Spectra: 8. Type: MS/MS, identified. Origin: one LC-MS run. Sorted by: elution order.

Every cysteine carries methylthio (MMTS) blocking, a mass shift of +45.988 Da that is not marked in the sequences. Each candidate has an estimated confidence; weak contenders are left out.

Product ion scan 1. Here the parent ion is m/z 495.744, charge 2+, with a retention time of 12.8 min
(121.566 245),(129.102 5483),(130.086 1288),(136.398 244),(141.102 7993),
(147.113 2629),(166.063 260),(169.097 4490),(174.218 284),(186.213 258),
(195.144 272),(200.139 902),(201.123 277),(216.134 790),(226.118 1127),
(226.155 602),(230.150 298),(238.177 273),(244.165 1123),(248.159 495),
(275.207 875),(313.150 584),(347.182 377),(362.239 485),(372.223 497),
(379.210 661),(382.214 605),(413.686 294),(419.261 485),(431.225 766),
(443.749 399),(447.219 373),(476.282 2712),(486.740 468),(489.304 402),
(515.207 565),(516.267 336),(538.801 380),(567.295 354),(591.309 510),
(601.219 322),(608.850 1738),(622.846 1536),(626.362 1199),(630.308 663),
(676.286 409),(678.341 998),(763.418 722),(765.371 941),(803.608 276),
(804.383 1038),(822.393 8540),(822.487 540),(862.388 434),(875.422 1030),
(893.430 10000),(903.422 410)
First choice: PAGSSDGGSKK (almost certain)
Calculated monoisotopic mass: 989.4778 Da; Backbone bonds with an ion: 10 of 10
Labelled peaks:
(121.566 245) unassigned,(129.102 5483) y1-H2O,(130.086 1288) y1-NH3,(136.398 244) unassigned,(141.102 7993) a2,
(147.113 2629) y1,(166.063 260) unassigned,(169.097 4490) b2,(174.218 284) unassigned,(186.213 258) unassigned,
(195.144 272) unassigned,(200.139 902) unassigned,(201.123 277) unassigned,(216.134 790) int(SK),(226.118 1127) b3,
(226.155 602) unassigned,(230.150 298) unassigned,(238.177 273) unassigned,(244.165 1123) unassigned,(248.159 495) unassigned,
(275.207 875) y2,(313.150 584) b4,(347.182 377) unassigned,(362.239 485) y3,(372.223 497) unassigned,
(379.210 661) unassigned,(382.214 605) unassigned,(413.686 294) b10-H2O 2+,(419.261 485) y4,(431.225 766) unassigned,
(443.749 399) unassigned,(447.219 373) y10 2+,(476.282 2712) y5,(486.740 468) precursor-H2O 2+,(489.304 402) unassigned,
(515.207 565) b6,(516.267 336) unassigned,(538.801 380) unassigned,(567.295 354) unassigned,(591.309 510) y6,
(601.219 322) unassigned,(608.850 1738) unassigned,(622.846 1536) unassigned,(626.362 1199) unassigned,(630.308 663) unassigned,
(676.286 409) unassigned,(678.341 998) y7,(763.418 722) unassigned,(765.371 941) y8,(803.608 276) unassigned,
(804.383 1038) y9-H2O,(822.393 8540) y9,(822.487 540) unassigned,(862.388 434) unassigned,(875.422 1030) y10-H2O,
(893.430 10000) y10,(903.422 410) unassigned

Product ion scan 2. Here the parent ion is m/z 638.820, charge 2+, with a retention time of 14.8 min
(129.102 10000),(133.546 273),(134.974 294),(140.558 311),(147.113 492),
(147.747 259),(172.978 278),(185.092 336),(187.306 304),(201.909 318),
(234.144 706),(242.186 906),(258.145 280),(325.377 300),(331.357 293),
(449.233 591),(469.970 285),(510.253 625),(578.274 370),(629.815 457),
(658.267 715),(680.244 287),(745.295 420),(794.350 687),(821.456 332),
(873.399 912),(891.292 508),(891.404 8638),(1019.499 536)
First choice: SGLKPSEESQSK (almost certain)
Calculated monoisotopic mass: 1275.6307 Da; Backbone bonds with an ion: 7 of 11
Labelled peaks:
(129.102 10000) y1-H2O,(133.546 273) unassigned,(134.974 294) unassigned,(140.558 311) unassigned,(147.113 492) y1,
(147.747 259) unassigned,(172.978 278) unassigned,(185.092 336) int(PS),(187.306 304) unassigned,(201.909 318) unassigned,
(234.144 706) y2,(242.186 906) int(LK),(258.145 280) b3,(325.377 300) unassigned,(331.357 293) unassigned,
(449.233 591) y4,(469.970 285) unassigned,(510.253 625) y9 2+,(578.274 370) y5,(629.815 457) precursor-H2O 2+,
(658.267 715) int(PSEESQ),(680.244 287) unassigned,(745.295 420) unassigned,(794.350 687) y7,(821.456 332) unassigned,
(873.399 912) y8-H2O,(891.292 508) unassigned,(891.404 8638) y8,(1019.499 536) y9

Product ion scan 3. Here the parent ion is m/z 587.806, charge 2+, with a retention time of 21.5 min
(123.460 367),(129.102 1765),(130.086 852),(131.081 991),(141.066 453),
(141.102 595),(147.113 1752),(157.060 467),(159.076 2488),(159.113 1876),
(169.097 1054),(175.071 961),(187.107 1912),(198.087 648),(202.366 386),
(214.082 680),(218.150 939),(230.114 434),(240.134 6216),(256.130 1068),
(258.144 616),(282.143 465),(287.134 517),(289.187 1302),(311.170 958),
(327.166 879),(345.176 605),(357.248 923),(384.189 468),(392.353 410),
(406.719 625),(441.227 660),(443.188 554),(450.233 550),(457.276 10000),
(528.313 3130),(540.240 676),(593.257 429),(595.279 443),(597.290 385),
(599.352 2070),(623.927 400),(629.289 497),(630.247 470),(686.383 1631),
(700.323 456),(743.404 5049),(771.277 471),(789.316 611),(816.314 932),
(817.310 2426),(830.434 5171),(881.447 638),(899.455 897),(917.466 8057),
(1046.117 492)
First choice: ASVSSGSAAPAAAK (almost certain)
Calculated monoisotopic mass: 1173.5990 Da; Backbone bonds with an ion: 11 of 13
Labelled peaks:
(123.460 367) unassigned,(129.102 1765) y1-H2O,(130.086 852) y1-NH3,(131.081 991) a2,(141.066 453) b2-H2O,
(141.102 595) int(AP-CO),(147.113 1752) y1,(157.060 467) int(SS-H2O),(159.076 2488) b2,(159.113 1876) int(SV-CO),
(169.097 1054) int(AP),(175.071 961) int(SS),(187.107 1912) int(SV),(198.087 648) unassigned,(202.366 386) unassigned,
(214.082 680) unassigned,(218.150 939) y2,(230.114 434) int(SAA),(240.134 6216) b3-H2O,(256.130 1068) unassigned,
(258.144 616) b3,(282.143 465) unassigned,(287.134 517) int(GSAA),(289.187 1302) y3,(311.170 958) int(AAPA),
(327.166 879) b4-H2O,(345.176 605) b4,(357.248 923) unassigned,(384.189 468) unassigned,(392.353 410) unassigned,
(406.719 625) y10-H2O 2+,(441.227 660) unassigned,(443.188 554) unassigned,(450.233 550) y11-H2O 2+,(457.276 10000) y5,
(528.313 3130) y6,(540.240 676) unassigned,(593.257 429) unassigned,(595.279 443) unassigned,(597.290 385) unassigned,
(599.352 2070) y7,(623.927 400) unassigned,(629.289 497) b8-H2O,(630.247 470) unassigned,(686.383 1631) y8,
(700.323 456) b9-H2O,(743.404 5049) y9,(771.277 471) unassigned,(789.316 611) unassigned,(816.314 932) unassigned,
(817.310 2426) unassigned,(830.434 5171) y10,(881.447 638) unassigned,(899.455 897) y11-H2O,(917.466 8057) y11,
(1046.117 492) unassigned

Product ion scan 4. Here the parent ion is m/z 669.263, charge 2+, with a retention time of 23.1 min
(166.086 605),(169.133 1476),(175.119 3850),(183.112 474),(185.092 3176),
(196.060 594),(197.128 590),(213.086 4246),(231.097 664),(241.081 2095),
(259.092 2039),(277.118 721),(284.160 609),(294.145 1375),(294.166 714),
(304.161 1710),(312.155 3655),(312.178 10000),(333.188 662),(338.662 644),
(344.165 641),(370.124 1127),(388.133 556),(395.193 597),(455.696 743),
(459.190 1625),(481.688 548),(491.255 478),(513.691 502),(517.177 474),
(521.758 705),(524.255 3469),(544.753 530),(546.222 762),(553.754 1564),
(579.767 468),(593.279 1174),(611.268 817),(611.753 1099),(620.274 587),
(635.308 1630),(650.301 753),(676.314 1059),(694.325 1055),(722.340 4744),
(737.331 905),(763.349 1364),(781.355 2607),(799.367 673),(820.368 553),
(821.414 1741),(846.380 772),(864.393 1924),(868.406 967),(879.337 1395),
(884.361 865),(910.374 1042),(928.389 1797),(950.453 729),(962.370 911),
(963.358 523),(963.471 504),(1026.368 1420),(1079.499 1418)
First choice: DPVM(+15.99)STS(+79.97)PDHR (almost certain)
Calculated monoisotopic mass: 1336.5119 Da; Backbone bonds with an ion: 8 of 10
Labelled peaks:
(166.086 605) unassigned,(169.133 1476) int(PV-CO),(175.119 3850) y1,(183.112 474) unassigned,(185.092 3176) a2,
(196.060 594) unassigned,(197.128 590) int(PV),(213.086 4246) b2,(231.097 664) unassigned,(241.081 2095) unassigned,
(259.092 2039) unassigned,(277.118 721) unassigned,(284.160 609) a3,(294.145 1375) b3-H2O,(294.166 714) y2-H2O,
(304.161 1710) unassigned,(312.155 3655) b3,(312.178 10000) y2,(333.188 662) unassigned,(338.662 644) unassigned,
(344.165 641) int(PVM(+15.99)),(370.124 1127) unassigned,(388.133 556) unassigned,(395.193 597) b4-CH4SO,(455.696 743) unassigned,
(459.190 1625) b4,(481.688 548) y8-CH4SO 2+,(491.255 478) unassigned,(513.691 502) y8 2+,(517.177 474) unassigned,
(521.758 705) unassigned,(524.255 3469) y4,(544.753 530) unassigned,(546.222 762) b5,(553.754 1564) unassigned,
(579.767 468) unassigned,(593.279 1174) y5-H3PO4,(611.268 817) unassigned,(611.753 1099) y10 2+,(620.274 587) precursor-H3PO4 2+,
(635.308 1630) unassigned,(650.301 753) unassigned,(676.314 1059) unassigned,(694.325 1055) y6-H3PO4,(722.340 4744) unassigned,
(737.331 905) unassigned,(763.349 1364) unassigned,(781.355 2607) y7-H3PO4,(799.367 673) unassigned,(820.368 553) unassigned,
(821.414 1741) unassigned,(846.380 772) unassigned,(864.393 1924) unassigned,(868.406 967) unassigned,(879.337 1395) y7,
(884.361 865) unassigned,(910.374 1042) unassigned,(928.389 1797) unassigned,(950.453 729) unassigned,(962.370 911) y8-CH4SO,
(963.358 523) unassigned,(963.471 504) unassigned,(1026.368 1420) unassigned,(1079.499 1418) unassigned

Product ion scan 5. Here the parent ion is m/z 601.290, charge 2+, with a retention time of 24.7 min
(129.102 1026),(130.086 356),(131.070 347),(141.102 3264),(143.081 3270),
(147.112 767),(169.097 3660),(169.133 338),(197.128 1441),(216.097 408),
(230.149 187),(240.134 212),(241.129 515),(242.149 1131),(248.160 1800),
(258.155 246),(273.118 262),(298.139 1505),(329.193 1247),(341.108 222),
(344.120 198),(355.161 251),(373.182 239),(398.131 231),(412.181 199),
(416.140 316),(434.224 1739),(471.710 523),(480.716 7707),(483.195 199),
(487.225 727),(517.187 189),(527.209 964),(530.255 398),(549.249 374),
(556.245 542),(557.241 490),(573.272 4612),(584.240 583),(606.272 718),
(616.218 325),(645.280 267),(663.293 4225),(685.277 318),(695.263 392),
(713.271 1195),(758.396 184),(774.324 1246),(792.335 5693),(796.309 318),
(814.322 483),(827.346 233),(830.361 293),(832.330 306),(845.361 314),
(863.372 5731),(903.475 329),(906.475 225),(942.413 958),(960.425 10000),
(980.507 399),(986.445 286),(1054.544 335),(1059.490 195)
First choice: AAVPAEGGDGETK (highly likely)
Calculated monoisotopic mass: 1200.5622 Da; Backbone bonds with an ion: 10 of 12
Labelled peaks:
(129.102 1026) y1-H2O,(130.086 356) y1-NH3,(131.070 347) unassigned,(141.102 3264) int(PA-CO),(143.081 3270) b2,
(147.112 767) y1,(169.097 3660) int(PA),(169.133 338) int(VP-CO),(197.128 1441) int(VP),(216.097 408) unassigned,
(230.149 187) y2-H2O,(240.134 212) unassigned,(241.129 515) unassigned,(242.149 1131) b3,(248.160 1800) y2,
(258.155 246) unassigned,(273.118 262) unassigned,(298.139 1505) int(PAE),(329.193 1247) unassigned,(341.108 222) unassigned,
(344.120 198) unassigned,(355.161 251) int(PAEG),(373.182 239) unassigned,(398.131 231) unassigned,(412.181 199) int(PAEGG),
(416.140 316) unassigned,(434.224 1739) y4,(471.710 523) y10-H2O 2+,(480.716 7707) y10 2+,(483.195 199) unassigned,
(487.225 727) unassigned,(517.187 189) unassigned,(527.209 964) int(PAEGGD),(530.255 398) y11 2+,(549.249 374) y5,
(556.245 542) unassigned,(557.241 490) unassigned,(573.272 4612) unassigned,(584.240 583) unassigned,(606.272 718) y6,
(616.218 325) unassigned,(645.280 267) y7-H2O,(663.293 4225) y7,(685.277 318) unassigned,(695.263 392) unassigned,
(713.271 1195) unassigned,(758.396 184) unassigned,(774.324 1246) y8-H2O,(792.335 5693) y8,(796.309 318) unassigned,
(814.322 483) unassigned,(827.346 233) unassigned,(830.361 293) unassigned,(832.330 306) unassigned,(845.361 314) y9-H2O,
(863.372 5731) y9,(903.475 329) unassigned,(906.475 225) unassigned,(942.413 958) y10-H2O,(960.425 10000) y10,
(980.507 399) unassigned,(986.445 286) unassigned,(1054.544 335) unassigned,(1059.490 195) y11

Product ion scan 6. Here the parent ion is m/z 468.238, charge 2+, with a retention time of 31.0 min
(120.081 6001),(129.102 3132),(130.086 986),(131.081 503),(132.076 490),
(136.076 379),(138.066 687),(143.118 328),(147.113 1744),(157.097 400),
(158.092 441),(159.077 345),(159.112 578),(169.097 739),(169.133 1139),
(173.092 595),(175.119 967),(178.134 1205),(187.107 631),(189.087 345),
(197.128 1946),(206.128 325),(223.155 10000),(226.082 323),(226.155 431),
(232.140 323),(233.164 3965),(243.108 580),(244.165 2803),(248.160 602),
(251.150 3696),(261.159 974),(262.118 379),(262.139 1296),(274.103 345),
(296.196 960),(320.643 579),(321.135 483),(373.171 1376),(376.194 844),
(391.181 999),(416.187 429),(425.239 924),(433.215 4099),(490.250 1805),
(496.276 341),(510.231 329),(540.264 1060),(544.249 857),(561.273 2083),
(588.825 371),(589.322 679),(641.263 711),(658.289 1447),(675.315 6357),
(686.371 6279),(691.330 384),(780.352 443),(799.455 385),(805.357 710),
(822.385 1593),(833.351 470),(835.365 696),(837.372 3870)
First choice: LFNQGGSGR (almost certain)
Calculated monoisotopic mass: 934.4621 Da; Backbone bonds with an ion: 7 of 8
Labelled peaks:
(120.081 6001) imm(F),(129.102 3132) unassigned,(130.086 986) unassigned,(131.081 503) unassigned,(132.076 490) unassigned,
(136.076 379) unassigned,(138.066 687) unassigned,(143.118 328) unassigned,(147.113 1744) unassigned,(157.097 400) unassigned,
(158.092 441) y1-NH3,(159.077 345) unassigned,(159.112 578) unassigned,(169.097 739) unassigned,(169.133 1139) unassigned,
(173.092 595) unassigned,(175.119 967) y1,(178.134 1205) unassigned,(187.107 631) unassigned,(189.087 345) unassigned,
(197.128 1946) unassigned,(206.128 325) unassigned,(223.155 10000) unassigned,(226.082 323) unassigned,(226.155 431) unassigned,
(232.140 323) y2,(233.164 3965) a2,(243.108 580) int(QGG),(244.165 2803) unassigned,(248.160 602) unassigned,
(251.150 3696) unassigned,(261.159 974) b2,(262.118 379) unassigned,(262.139 1296) unassigned,(274.103 345) unassigned,
(296.196 960) unassigned,(320.643 579) unassigned,(321.135 483) unassigned,(373.171 1376) unassigned,(376.194 844) y4,
(391.181 999) unassigned,(416.187 429) y5-NH3,(425.239 924) unassigned,(433.215 4099) y5,(490.250 1805) unassigned,
(496.276 341) unassigned,(510.231 329) unassigned,(540.264 1060) unassigned,(544.249 857) y6-NH3,(561.273 2083) y6,
(588.825 371) unassigned,(589.322 679) unassigned,(641.263 711) unassigned,(658.289 1447) y7-NH3,(675.315 6357) y7,
(686.371 6279) unassigned,(691.330 384) unassigned,(780.352 443) unassigned,(799.455 385) unassigned,(805.357 710) y8-NH3,
(822.385 1593) y8,(833.351 470) unassigned,(835.365 696) unassigned,(837.372 3870) unassigned

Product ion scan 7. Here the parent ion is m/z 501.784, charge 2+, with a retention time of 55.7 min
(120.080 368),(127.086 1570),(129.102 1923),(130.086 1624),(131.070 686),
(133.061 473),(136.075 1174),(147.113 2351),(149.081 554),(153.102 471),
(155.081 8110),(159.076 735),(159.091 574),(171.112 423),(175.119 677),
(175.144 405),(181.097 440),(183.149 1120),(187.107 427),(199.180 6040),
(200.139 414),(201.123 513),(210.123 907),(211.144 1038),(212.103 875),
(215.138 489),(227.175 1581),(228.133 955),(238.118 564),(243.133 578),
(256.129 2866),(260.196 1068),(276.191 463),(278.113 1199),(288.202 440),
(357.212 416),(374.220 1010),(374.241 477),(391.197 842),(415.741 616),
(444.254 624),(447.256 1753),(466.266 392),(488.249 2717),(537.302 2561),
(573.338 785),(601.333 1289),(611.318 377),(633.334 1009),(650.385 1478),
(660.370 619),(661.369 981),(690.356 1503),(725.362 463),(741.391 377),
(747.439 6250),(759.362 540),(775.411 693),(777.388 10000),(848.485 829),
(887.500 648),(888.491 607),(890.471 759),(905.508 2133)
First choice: PGTPLYNIK (almost certain)
Calculated monoisotopic mass: 1001.5546 Da; Backbone bonds with an ion: 8 of 8
Labelled peaks:
(120.080 368) unassigned,(127.086 1570) a2,(129.102 1923) y1-H2O,(130.086 1624) y1-NH3,(131.070 686) unassigned,
(133.061 473) unassigned,(136.075 1174) imm(Y),(147.113 2351) y1,(149.081 554) unassigned,(153.102 471) unassigned,
(155.081 8110) b2,(159.076 735) int(GT),(159.091 574) unassigned,(171.112 423) unassigned,(175.119 677) unassigned,
(175.144 405) unassigned,(181.097 440) unassigned,(183.149 1120) int(PL-CO),(187.107 427) unassigned,(199.180 6040) unassigned,
(200.139 414) unassigned,(201.123 513) unassigned,(210.123 907) unassigned,(211.144 1038) int(PL),(212.103 875) unassigned,
(215.138 489) unassigned,(227.175 1581) unassigned,(228.133 955) a3,(238.118 564) b3-H2O,(243.133 578) unassigned,
(256.129 2866) b3,(260.196 1068) y2,(276.191 463) unassigned,(278.113 1199) int(YN),(288.202 440) unassigned,
(357.212 416) y3-NH3,(374.220 1010) y6 2+,(374.241 477) y3,(391.197 842) int(LYN),(415.741 616) y7-H2O 2+,
(444.254 624) y8-H2O 2+,(447.256 1753) unassigned,(466.266 392) b5,(488.249 2717) int(PLYN),(537.302 2561) y4,
(573.338 785) unassigned,(601.333 1289) int(PLYNI),(611.318 377) b6-H2O,(633.334 1009) unassigned,(650.385 1478) y5,
(660.370 619) unassigned,(661.369 981) unassigned,(690.356 1503) unassigned,(725.362 463) b7-H2O,(741.391 377) unassigned,
(747.439 6250) y6,(759.362 540) unassigned,(775.411 693) unassigned,(777.388 10000) unassigned,(848.485 829) y7,
(887.500 648) y8-H2O,(888.491 607) unassigned,(890.471 759) unassigned,(905.508 2133) y8

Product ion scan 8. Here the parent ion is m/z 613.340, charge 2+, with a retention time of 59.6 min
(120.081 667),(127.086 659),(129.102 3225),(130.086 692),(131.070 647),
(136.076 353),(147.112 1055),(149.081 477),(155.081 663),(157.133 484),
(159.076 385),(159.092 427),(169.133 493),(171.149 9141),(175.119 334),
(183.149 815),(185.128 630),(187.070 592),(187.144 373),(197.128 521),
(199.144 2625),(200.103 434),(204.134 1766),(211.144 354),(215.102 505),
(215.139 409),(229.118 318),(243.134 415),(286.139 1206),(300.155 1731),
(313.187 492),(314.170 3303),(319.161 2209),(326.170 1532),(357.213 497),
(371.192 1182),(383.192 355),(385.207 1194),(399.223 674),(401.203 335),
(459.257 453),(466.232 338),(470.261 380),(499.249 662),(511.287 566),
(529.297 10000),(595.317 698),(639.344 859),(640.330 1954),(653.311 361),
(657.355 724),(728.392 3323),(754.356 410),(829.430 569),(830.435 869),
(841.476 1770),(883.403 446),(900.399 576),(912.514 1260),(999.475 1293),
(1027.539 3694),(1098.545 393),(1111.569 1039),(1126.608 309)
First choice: VVN(+0.98)ALAQPIDGK (almost certain)
Calculated monoisotopic mass: 1224.6714 Da; Backbone bonds with an ion: 10 of 11
Labelled peaks:
(120.081 667) unassigned,(127.086 659) unassigned,(129.102 3225) y1-H2O,(130.086 692) y1-NH3,(131.070 647) unassigned,
(136.076 353) unassigned,(147.112 1055) y1,(149.081 477) unassigned,(155.081 663) unassigned,(157.133 484) int(AL-CO),
(159.076 385) int(N(+0.98)A-CO),(159.092 427) unassigned,(169.133 493) unassigned,(171.149 9141) a2,(175.119 334) unassigned,
(183.149 815) int(PI-CO),(185.128 630) int(AL),(187.070 592) int(N(+0.98)A),(187.144 373) unassigned,(197.128 521) unassigned,
(199.144 2625) b2,(200.103 434) int(AQ),(204.134 1766) y2,(211.144 354) int(PI),(215.102 505) int(VN(+0.98)),
(215.139 409) unassigned,(229.118 318) int(ID),(243.134 415) unassigned,(286.139 1206) int(VN(+0.98)A),(300.155 1731) int(N(+0.98)AL),
(313.187 492) int(LAQ),(314.170 3303) b3,(319.161 2209) y3,(326.170 1532) int(PID),(357.213 497) a4,
(371.192 1182) int(N(+0.98)ALA),(383.192 355) int(PIDG),(385.207 1194) b4,(399.223 674) int(VN(+0.98)AL),(401.203 335) unassigned,
(459.257 453) unassigned,(466.232 338) unassigned,(470.261 380) unassigned,(499.249 662) unassigned,(511.287 566) y5-H2O,
(529.297 10000) y5,(595.317 698) unassigned,(639.344 859) y6-H2O,(640.330 1954) y6-NH3,(653.311 361) unassigned,
(657.355 724) y6,(728.392 3323) y7,(754.356 410) unassigned,(829.430 569) unassigned,(830.435 869) unassigned,
(841.476 1770) y8,(883.403 446) unassigned,(900.399 576) unassigned,(912.514 1260) y9,(999.475 1293) unassigned,
(1027.539 3694) y10,(1098.545 393) unassigned,(1111.569 1039) unassigned,(1126.608 309) y11

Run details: Taxon: Marchantia polymorpha. Proteins were subjected to digestion with trypsin. Instrument and fragmentation method: Orbitrap Exploris 480, HCD.